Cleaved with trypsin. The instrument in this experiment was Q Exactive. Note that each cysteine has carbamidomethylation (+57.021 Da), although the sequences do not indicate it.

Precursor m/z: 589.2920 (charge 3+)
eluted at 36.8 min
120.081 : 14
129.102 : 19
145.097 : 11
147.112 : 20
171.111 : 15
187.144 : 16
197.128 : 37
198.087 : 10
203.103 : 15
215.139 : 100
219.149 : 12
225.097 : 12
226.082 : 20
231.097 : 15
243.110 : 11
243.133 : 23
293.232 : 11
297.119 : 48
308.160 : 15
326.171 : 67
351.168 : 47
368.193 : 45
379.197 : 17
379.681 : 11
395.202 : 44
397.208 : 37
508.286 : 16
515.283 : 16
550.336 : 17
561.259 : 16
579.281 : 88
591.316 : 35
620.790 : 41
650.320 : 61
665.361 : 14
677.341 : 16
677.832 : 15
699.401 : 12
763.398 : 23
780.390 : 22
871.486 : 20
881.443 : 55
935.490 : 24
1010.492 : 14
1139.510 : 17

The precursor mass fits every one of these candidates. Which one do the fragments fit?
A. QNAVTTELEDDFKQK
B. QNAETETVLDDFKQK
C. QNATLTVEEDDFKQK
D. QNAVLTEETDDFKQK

Choose D, QNAVLTEETDDFKQK.

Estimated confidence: secure
Annotation: [(120.08, "imm(F)"), (129.10, "y1-H2O"), (147.11, "y1"), (225.10, "b2-H2O"), (226.08, "b2-NH3"), (243.11, "b2"), (297.12, "b3-NH3"), (395.20, "b4-H2O"), (508.29, "b5-H2O"), (550.34, "y4"), (561.26, "y9-H2O(2+)"), (620.79, "y10(2+)"), (665.36, "y5"), (677.34, "y11(2+)"), (780.39, "y6"), (881.44, "y7"), (1010.49, "y8"), (1139.51, "y9")]